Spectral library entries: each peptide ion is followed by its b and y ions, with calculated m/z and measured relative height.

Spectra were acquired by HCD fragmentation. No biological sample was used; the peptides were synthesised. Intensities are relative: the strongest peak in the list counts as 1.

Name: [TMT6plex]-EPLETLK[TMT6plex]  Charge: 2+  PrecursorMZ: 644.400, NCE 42
359.213 Th, 1.000 "b1";
376.276 Th, 0.550 "y1";
456.266 Th, 0.140 "b2";
489.360 Th, 0.260 "y2";
569.350 Th, 0.100 "b3";
590.407 Th, 0.310 "y3";
698.392 Th, 0.190 "b4";
719.450 Th, 0.180 "y4";
799.440 Th, 0.080 "b5";
832.534 Th, 0.080 "y5";
912.524 Th, 0.040 "b6";
929.587 Th, 0.390 "y6"

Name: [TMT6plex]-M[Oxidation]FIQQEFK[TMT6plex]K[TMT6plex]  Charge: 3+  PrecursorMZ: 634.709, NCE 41
367.270 Th, 0.100 "y2 2+";
376.276 Th, 1.000 "y1";
377.206 Th, 0.270 "b1";
440.805 Th, 0.390 "y3 2+";
505.326 Th, 0.210 "y4 2+";
524.274 Th, 0.200 "b2";
569.355 Th, 0.290 "y5 2+";
633.385 Th, 0.280 "y6 2+";
637.358 Th, 0.080 "b3";
689.927 Th, 0.240 "y7 2+";
733.534 Th, 0.240 "y2";
763.461 Th, 0.300 "y8 2+";
765.417 Th, 0.050 "b4";
880.602 Th, 0.250 "y3";
1009.645 Th, 0.190 "y4";
1137.703 Th, 0.190 "y5";
1265.762 Th, 0.130 "y6";
1378.846 Th, 0.030 "y7"

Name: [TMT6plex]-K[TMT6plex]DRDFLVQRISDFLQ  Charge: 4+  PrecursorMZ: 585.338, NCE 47
147.076 Th, 1.000 "y1";
260.160 Th, 0.109 "y2";
325.199 Th, 0.146 "b4 3+";
351.731 Th, 0.345 "b2 2+";
411.917 Th, 0.055 "b6 3+";
429.782 Th, 0.109 "b3 2+";
444.940 Th, 0.055 "b7 3+";
487.295 Th, 0.364 "b4 2+";
487.626 Th, 0.091 "b8 3+";
539.659 Th, 0.182 "b9 3+";
560.829 Th, 0.055 "b5 2+";
606.365 Th, 0.146 "b11 3+";
617.371 Th, 0.236 "b6 2+";
644.707 Th, 1.000 "b12 3+";
666.906 Th, 0.255 "b7 2+";
702.455 Th, 0.200 "b2";
730.935 Th, 0.218 "b8 2+";
731.425 Th, 0.073 "b14 3+"

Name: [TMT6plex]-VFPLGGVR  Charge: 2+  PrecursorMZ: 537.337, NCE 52
175.119 Th, 0.760 "y1";
274.187 Th, 0.040 "y2";
329.239 Th, 0.840 "b1";
331.209 Th, 0.070 "y3";
388.230 Th, 0.150 "y4";
476.307 Th, 1.000 "b2";
501.314 Th, 0.070 "y5";
573.360 Th, 0.040 "b3";
598.367 Th, 0.200 "y6";
686.444 Th, 0.040 "b4";
743.465 Th, 0.060 "b5";
745.436 Th, 0.080 "y7";
800.487 Th, 0.040 "b6"

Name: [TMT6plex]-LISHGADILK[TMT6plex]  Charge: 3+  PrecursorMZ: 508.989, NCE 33
340.718 Th, 0.250 "b4 2+";
343.254 Th, 0.020 "b1";
369.229 Th, 0.460 "b5 2+";
376.276 Th, 0.280 "y1";
404.748 Th, 0.180 "b6 2+";
456.338 Th, 0.050 "b2";
462.261 Th, 1.000 "b7 2+";
489.360 Th, 0.380 "y2";
491.798 Th, 0.030 "y7 2+";
518.803 Th, 0.090 "b8 2+";
543.370 Th, 0.130 "b3";
575.345 Th, 0.020 "b9 2+";
602.444 Th, 0.090 "y3";
680.429 Th, 0.020 "b4";
717.471 Th, 0.090 "y4";
788.508 Th, 0.030 "y5";
845.529 Th, 0.060 "y6"

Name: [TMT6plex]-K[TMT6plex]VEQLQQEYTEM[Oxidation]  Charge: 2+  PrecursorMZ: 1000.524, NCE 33
166.053 Th, 0.250 "y1";
295.096 Th, 0.100 "y2";
396.144 Th, 0.110 "y3";
559.207 Th, 0.060 "y4";
587.428 Th, 0.150 "b1";
592.874 Th, 0.370 "b6 2+";
656.903 Th, 0.500 "b7 2+";
686.497 Th, 0.090 "b2";
688.249 Th, 0.010 "y5";
721.424 Th, 1.000 "b8 2+";
802.956 Th, 0.350 "b9 2+";
815.539 Th, 0.130 "b3";
853.480 Th, 0.160 "b10 2+";
918.001 Th, 0.110 "b11 2+";
943.598 Th, 0.180 "b4";
1056.682 Th, 0.160 "b5";
1184.740 Th, 0.170 "b6";
1312.799 Th, 0.090 "b7";
1441.842 Th, 0.090 "b8";
1604.905 Th, 0.030 "b9"

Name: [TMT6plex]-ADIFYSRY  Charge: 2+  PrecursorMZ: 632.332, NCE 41
182.081 Th, 0.070 "y1";
301.207 Th, 0.140 "b1";
338.182 Th, 0.060 "y2";
416.234 Th, 1.000 "b2";
425.214 Th, 0.100 "y3";
529.318 Th, 0.720 "b3";
541.795 Th, 0.060 "b7 2+";
588.278 Th, 0.060 "y4";
676.387 Th, 0.660 "b4";
735.346 Th, 0.080 "y5";
839.450 Th, 0.140 "b5";
848.430 Th, 0.360 "y6";
963.457 Th, 0.060 "y7"

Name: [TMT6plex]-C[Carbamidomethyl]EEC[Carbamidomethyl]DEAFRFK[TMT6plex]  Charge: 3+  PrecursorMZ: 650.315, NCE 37
340.226 Th, 0.030 "y3 2+";
376.276 Th, 0.390 "y1";
390.201 Th, 0.150 "b1";
413.760 Th, 0.020 "y4 2+";
449.279 Th, 0.380 "y5 2+";
513.800 Th, 1.000 "y6 2+";
519.243 Th, 0.180 "b2";
523.344 Th, 0.400 "y2";
571.314 Th, 0.030 "y7 2+";
648.286 Th, 0.220 "b3";
651.329 Th, 0.130 "y8 2+";
713.800 Th, 0.090 "b9 2+";
715.850 Th, 0.150 "y9 2+";
780.372 Th, 0.150 "y10 2+";
808.317 Th, 0.100 "b4";
826.514 Th, 0.020 "y4";
923.344 Th, 0.750 "b5";
1026.593 Th, 0.020 "y6";
1052.386 Th, 0.270 "b6";
1123.423 Th, 0.160 "b7";
1141.620 Th, 0.020 "y7";
1270.492 Th, 0.040 "b8";
1301.651 Th, 0.030 "y8";
1430.694 Th, 0.040 "y9";
1559.736 Th, 0.030 "y10"

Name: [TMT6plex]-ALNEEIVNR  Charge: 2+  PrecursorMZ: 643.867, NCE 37
175.119 Th, 0.540 "y1";
289.162 Th, 0.060 "y2";
301.207 Th, 0.280 "b1";
388.230 Th, 0.050 "y3";
414.291 Th, 0.150 "b2";
501.314 Th, 0.230 "y4";
528.334 Th, 0.170 "b3";
630.357 Th, 0.180 "y5";
657.377 Th, 0.360 "b4";
759.400 Th, 0.130 "y6";
786.419 Th, 1.000 "b5";
873.442 Th, 0.210 "y7";
899.504 Th, 0.450 "b6";
986.527 Th, 0.250 "y8";
998.572 Th, 0.180 "b7"

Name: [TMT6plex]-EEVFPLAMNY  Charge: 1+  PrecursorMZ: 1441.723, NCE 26
296.124 Th, 0.010 "y2";
359.213 Th, 0.050 "b1";
488.255 Th, 0.130 "b2";
587.324 Th, 0.340 "b3";
708.339 Th, 0.210 "y6";
734.392 Th, 1.000 "b4";
831.445 Th, 0.070 "b5";
855.407 Th, 0.170 "y7";
944.529 Th, 0.380 "b6";
1015.566 Th, 0.560 "b7";
1083.518 Th, 0.020 "y9";
1146.607 Th, 0.350 "b8";
1260.650 Th, 0.270 "b9"

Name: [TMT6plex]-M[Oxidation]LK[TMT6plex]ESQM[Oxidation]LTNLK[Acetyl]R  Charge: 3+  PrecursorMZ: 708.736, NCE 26
175.119 Th, 0.900 "y1";
345.224 Th, 0.120 "y2";
377.206 Th, 0.170 "b1";
424.277 Th, 0.120 "b3 2+";
458.309 Th, 0.070 "y3";
488.799 Th, 0.620 "b4 2+";
490.290 Th, 0.060 "b2";
532.315 Th, 0.220 "b5 2+";
572.352 Th, 0.260 "y4";
596.344 Th, 0.430 "b6 2+";
669.862 Th, 0.300 "b7 2+";
673.399 Th, 1.000 "y5";
726.404 Th, 0.240 "b8 2+";
776.928 Th, 0.080 "b9 2+";
786.483 Th, 0.240 "y6";
833.949 Th, 0.110 "b10 2+";
874.501 Th, 0.280 "y12 2+";
890.491 Th, 0.180 "b11 2+";
933.519 Th, 0.090 "y7";
975.544 Th, 0.190 "b12 2+";
1148.609 Th, 0.160 "y9"